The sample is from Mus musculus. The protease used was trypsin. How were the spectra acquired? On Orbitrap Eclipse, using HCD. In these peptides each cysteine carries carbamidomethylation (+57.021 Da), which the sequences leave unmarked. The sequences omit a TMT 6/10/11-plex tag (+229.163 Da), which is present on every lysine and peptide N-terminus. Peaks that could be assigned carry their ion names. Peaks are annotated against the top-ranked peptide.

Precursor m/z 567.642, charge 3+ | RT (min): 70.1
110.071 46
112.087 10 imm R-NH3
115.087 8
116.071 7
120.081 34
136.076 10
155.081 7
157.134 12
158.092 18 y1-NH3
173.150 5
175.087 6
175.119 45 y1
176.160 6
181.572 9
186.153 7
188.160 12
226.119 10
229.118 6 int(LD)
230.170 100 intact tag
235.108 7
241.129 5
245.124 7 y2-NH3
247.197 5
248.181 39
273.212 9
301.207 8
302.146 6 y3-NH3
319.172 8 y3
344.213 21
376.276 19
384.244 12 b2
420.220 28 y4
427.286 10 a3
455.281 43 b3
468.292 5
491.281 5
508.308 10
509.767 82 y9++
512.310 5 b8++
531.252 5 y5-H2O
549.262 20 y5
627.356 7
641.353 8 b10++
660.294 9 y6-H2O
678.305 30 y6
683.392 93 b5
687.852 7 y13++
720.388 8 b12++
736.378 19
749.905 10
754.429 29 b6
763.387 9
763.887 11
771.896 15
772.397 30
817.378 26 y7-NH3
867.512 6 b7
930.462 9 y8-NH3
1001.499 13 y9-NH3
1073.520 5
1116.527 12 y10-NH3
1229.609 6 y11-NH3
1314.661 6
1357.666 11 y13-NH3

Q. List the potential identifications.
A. PGALDAIREETGSR
Reliability: secure, 99%

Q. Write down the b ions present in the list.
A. b2, b3, b5, b6, b7, b8, b10 and b12.

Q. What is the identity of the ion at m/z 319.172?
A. The peak at m/z 319.172 is y3: the last 3 residues (GSR), charge 1+.

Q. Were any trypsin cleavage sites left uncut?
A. 1 missed, following R8.